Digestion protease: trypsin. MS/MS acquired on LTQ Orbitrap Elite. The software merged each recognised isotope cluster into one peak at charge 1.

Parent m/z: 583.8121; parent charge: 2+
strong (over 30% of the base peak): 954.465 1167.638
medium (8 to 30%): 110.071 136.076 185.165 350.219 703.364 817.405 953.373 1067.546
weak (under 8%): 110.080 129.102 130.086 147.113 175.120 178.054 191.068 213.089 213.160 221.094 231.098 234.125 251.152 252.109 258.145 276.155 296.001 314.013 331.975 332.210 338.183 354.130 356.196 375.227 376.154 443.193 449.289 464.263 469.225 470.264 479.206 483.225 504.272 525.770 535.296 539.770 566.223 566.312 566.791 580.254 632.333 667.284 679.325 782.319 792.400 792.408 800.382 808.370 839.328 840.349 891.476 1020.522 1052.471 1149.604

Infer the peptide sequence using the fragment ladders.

Neutral precursor mass: 1165.610 Da, from m/z 583.8121 at charge 2+.

Take water plus a proton (19.018) as the start and read the y series from the C-terminus:
y1 147.113: +128.095 = K
y2 276.155: +129.042 = E
y3 375.227: +99.072 = V
y4 504.272: +129.045 = E
y5 632.333: +128.061 = Q
y6 703.364: +71.031 = A
y7 817.405: +114.041 = N
y8 954.465: +137.060 = H
y9 1067.546: +113.081 = L/I
Remaining mass between the last y ion and MH+: 99.07 = V

The b ladder begins at 1.007 (a proton) and is read from the N-terminus:
b2 213.160: +212.153 = a gap that may be L/I + V (this step gives no order)
b3 350.219: +137.059 = H
b4 464.263: +114.044 = N
b5 535.296: +71.033 = A
b7 792.400: +257.104 = a gap that may be A + W, or E + Q (this step gives no order)
b8 891.476: +99.076 = V
b9 1020.522: +129.046 = E
From: last b ion; to: whole peptide (MH+ - H2O); difference: 128.08 = K

Answer: the peptide is VLHNAQEVEK, with calculated mass 1165.609 Da. Caveat: nothing in these steps tells L from I.

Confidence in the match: 99%
Assignments: 110.07 is imm H; 129.10 is y1-H2O; 130.09 is y1-NH3; 147.11 is y1; 185.17 is a2; 213.16 is b2; 251.15 is internal LH; 252.11 is internal HN; 258.15 is y2-H2O; 276.16 is y2; 332.21 is b3-H2O; 350.22 is b3; 375.23 is y3; 443.19 is internal NAQE; 464.26 is b4; 469.23 is y8-NH3^2; 504.27 is y4; 525.77 is y9-NH3^2; 535.30 is b5; 632.33 is y5; 703.36 is y6; 792.40 is b7; 800.38 is y7-NH3; 817.41 is y7; 891.48 is b8; 954.47 is y8; 1020.52 is b9; 1067.55 is y9